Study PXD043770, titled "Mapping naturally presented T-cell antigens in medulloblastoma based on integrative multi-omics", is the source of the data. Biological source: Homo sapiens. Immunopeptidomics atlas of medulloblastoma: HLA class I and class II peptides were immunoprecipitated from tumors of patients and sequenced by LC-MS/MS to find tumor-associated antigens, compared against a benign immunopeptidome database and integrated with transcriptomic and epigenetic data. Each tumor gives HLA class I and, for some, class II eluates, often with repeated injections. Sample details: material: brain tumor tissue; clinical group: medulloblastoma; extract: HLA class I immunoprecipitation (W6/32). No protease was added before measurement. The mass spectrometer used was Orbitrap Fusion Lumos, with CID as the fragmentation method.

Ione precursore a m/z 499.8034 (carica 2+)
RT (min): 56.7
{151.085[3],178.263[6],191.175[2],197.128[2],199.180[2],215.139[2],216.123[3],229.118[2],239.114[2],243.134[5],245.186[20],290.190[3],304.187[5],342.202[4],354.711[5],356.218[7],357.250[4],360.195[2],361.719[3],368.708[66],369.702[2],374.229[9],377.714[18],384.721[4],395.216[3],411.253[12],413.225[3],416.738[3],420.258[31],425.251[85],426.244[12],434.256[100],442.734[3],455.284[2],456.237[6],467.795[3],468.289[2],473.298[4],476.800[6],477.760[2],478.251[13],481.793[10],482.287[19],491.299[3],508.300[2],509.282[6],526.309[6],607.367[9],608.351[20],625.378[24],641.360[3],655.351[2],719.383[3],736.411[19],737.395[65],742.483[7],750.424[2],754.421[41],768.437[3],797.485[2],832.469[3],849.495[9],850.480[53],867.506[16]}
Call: QQRIVELI (99%)
PTMs: none
Formula: C44H79N13O13
Monoisotopic mass: 997.5920 Da
Error: +0.2 ppm
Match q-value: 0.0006
Observed mass: 997.592 Da
Stretches of unproven order: none
Ion assignments:
{151.085[3] <?>,178.263[6] <?>,191.175[2] <?>,197.128[2] <?>,199.180[2] <?>,215.139[2] <internal EL-CO>,216.123[3] <?>,229.118[2] <internal VE>,239.114[2] <b2-H2O>,243.134[5] <internal EL>,245.186[20] <y2>,290.190[3] <?>,304.187[5] <b5-H2O++>,342.202[4] <internal IVE>,354.711[5] <?>,356.218[7] <y3-H2O>,357.250[4] <?>,360.195[2] <?>,361.719[3] <?>,368.708[66] <b6-H2O++>,369.702[2] <?>,374.229[9] <y3>,377.714[18] <b6++>,384.721[4] <?>,395.216[3] <b3-H2O>,411.253[12] <?>,413.225[3] <b3>,416.738[3] <?>,420.258[31] <?>,425.251[85] <b7-H2O++>,426.244[12] <?>,434.256[100] <b7++>,442.734[3] <?>,455.284[2] <y4-H2O>,456.237[6] <?>,467.795[3] <?>,468.289[2] <?>,473.298[4] <y4>,476.800[6] <?>,477.760[2] <?>,478.251[13] <?>,481.793[10] <?>,482.287[19] <?>,491.299[3] <?>,508.300[2] <b4-H2O>,509.282[6] <b4-NH3>,526.309[6] <b4>,607.367[9] <b5-H2O>,608.351[20] <b5-NH3>,625.378[24] <b5>,641.360[3] <?>,655.351[2] <?>,719.383[3] <?>,736.411[19] <b6-H2O>,737.395[65] <b6-NH3>,742.483[7] <y6>,750.424[2] <?>,754.421[41] <b6>,768.437[3] <?>,797.485[2] <?>,832.469[3] <?>,849.495[9] <b7-H2O>,850.480[53] <b7-NH3>,867.506[16] <b7>}